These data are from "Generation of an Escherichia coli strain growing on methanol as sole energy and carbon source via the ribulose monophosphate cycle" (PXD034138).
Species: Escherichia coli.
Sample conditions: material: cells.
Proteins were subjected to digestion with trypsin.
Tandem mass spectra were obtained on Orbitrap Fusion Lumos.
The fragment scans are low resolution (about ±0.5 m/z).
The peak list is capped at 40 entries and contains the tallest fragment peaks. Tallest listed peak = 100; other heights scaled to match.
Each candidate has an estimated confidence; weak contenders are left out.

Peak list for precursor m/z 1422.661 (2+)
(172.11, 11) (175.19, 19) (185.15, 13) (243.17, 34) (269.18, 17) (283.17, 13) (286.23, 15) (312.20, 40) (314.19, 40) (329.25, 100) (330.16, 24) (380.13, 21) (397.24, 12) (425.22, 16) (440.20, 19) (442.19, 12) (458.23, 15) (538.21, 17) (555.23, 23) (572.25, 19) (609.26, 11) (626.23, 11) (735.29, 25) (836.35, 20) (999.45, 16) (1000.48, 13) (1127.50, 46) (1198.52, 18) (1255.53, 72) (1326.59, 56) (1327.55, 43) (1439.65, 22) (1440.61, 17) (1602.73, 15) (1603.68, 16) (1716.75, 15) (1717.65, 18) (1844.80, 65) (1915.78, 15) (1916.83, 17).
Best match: AGNAQTTGDLAGANYIAGAGAYTYNEPGR 0.99
Elemental formula: C121H182N36O44 | Theoretical neutral mass: 2843.3111 Da | Share of listed intensity explained: 86% | Bonds covered: 19 of 28 | Organism: Escherichia coli
Identified fragments:
  329.25 y3
  1255.53 y12
  1844.80 y18
  1326.59 y13
  1127.50 y10
  1327.55 y13 isotope
  312.20 y3-NH3
  314.19 b4
  243.17 b3
  735.29 y6
  555.23 y5-NH3
  1439.65 y14
  836.35 y7
  175.19 y1
  440.20 y4-H2O
  572.25 y5
  1717.65 b19
  1198.52 y11
  1440.61 y14 isotope
  1916.83 y19 isotope
  425.22 b5-NH3
  1603.68 y15 isotope
  999.45 y8
  458.23 y4
  1915.78 y19
  1716.75 y16
  1602.73 y15
  286.23 a4
  1000.48 b11
  442.19 b5
  626.23 b7-H2O